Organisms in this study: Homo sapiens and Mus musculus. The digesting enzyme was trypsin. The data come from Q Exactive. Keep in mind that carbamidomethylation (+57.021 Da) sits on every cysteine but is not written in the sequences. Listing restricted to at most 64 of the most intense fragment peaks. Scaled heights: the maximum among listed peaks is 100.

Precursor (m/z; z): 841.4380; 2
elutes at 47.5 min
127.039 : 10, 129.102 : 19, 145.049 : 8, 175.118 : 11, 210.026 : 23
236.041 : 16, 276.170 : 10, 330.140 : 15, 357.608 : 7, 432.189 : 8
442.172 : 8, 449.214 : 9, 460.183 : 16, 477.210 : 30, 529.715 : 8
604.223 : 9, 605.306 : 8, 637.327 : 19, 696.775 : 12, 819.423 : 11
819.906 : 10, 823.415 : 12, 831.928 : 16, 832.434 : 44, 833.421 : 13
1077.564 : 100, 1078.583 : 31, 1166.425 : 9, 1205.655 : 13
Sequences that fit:
* TGGNFKPSQKGFAGGTK	0.90
PTMs: none
Molecular formula: C74H116N22O23
Calculated monoisotopic mass: 1680.8584 Da
Explained intensity: 56%
Bond coverage: 4 of 16
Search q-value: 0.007
Protein: Tuftelin-interacting protein 11 (TFIP11, Q9UBB9)
Precursor neutral mass: 1680.861 Da
Stretches of unproven order: T1-N4, P7-K10, G11-K17
Ion assignments: 1077.564 = y11, 832.434 = precursor-H2O++, 477.210 = b5, 637.327 = y7, 129.102 = y1-H2O, 460.183 = b5-NH3, 330.140 = b4, 1205.655 = y12, 276.170 = internal-FK, 449.214 = a5, 605.306 = b6